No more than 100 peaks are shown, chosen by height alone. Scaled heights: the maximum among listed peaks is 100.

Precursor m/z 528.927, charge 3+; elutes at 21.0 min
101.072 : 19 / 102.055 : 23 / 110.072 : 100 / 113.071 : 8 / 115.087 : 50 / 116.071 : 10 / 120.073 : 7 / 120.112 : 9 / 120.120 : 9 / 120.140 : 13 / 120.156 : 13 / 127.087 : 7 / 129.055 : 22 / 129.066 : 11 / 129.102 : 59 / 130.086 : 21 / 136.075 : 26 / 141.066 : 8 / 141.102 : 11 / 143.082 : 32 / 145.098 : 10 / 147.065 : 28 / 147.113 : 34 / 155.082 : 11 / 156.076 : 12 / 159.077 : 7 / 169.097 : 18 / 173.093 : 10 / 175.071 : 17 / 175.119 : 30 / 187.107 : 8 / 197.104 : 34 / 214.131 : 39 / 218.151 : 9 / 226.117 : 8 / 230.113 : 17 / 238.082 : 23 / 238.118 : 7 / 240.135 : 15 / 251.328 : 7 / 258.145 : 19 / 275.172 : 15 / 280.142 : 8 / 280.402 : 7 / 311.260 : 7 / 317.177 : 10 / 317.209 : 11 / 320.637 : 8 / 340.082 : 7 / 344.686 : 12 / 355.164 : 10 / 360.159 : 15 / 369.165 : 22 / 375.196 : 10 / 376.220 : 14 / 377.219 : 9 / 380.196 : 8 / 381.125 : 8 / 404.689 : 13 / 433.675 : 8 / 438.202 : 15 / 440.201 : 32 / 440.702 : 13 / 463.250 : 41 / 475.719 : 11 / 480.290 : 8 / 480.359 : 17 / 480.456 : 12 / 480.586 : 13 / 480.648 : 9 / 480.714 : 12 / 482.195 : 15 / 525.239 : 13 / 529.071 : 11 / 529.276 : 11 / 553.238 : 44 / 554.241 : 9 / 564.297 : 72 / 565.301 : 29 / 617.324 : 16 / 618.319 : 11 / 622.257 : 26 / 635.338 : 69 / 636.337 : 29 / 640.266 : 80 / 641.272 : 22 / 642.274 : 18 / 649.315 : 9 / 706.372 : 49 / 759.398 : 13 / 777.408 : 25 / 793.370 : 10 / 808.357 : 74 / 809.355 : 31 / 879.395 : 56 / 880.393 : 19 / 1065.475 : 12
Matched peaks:
- 147.113: y1 +K
- 275.172: y2 +Q
- 376.220: y3 +T
- 463.250: y4 +S
- 564.297: y5 +T
- 635.338: y6 +A
- 706.372: y7 +A
- 777.408: y8 +A
- 482.195: b5
- 553.238: b6 +A
- 640.266: b7 +S
- 320.637: b7 2+
- 369.165: b8 2+ +P
- 808.357: b9 +A
- 879.395: b10 +A
- 440.201: b10 2+
- 475.719: b11 2+ +A
- 129.102: y1-H2O
- 130.086: y1-NH3
- 258.145: y2-NH3
- 617.324: y6-H2O
- 344.686: y7-H2O 2+
- 759.398: y8-H2O
- 622.257: b7-H2O
- 360.159: b8-H2O 2+
- 175.071: a2
- 525.239: a6
- 115.087: internal-AA-CO
- 141.066: internal-SA-H2O
- 141.102: internal-PA-CO
- 143.082: internal-AA
- 145.098: internal-AT-CO
- 155.082: internal-AT-H2O
- 159.077: internal-SA
- 169.097: internal-PA
- 173.093: internal-AT
- 230.113: internal-TQ
- 240.135: internal-PAA
- 280.142: internal-AAH
- 101.072: imm. Q
- 110.072: imm. H
- 440.702: b10 2+ isotope
- 554.241: b6 isotope
- 565.301: y5 isotope
- 636.337: y6 isotope
- 641.272: b7 isotope
- 642.274: b7 2nd isotope
- 809.355: b9 isotope
- 880.393: b10 isotope
Proposed peptide: DSAAHASPAAAATSTQK 0.99
Formula: C64H105N21O26
Intensity explained: 69%
Cleavages seen: 12 of 16
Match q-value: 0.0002
Source protein: Identity crisis (idc, Q9VDQ3)
Protein positions: 3-19
Order not shown by the fragments: D1-H5

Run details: Sample origin: Drosophila melanogaster. The peptides result from digestion with trypsin. The spectra come from Q Exactive, and fragmentation was by HCD.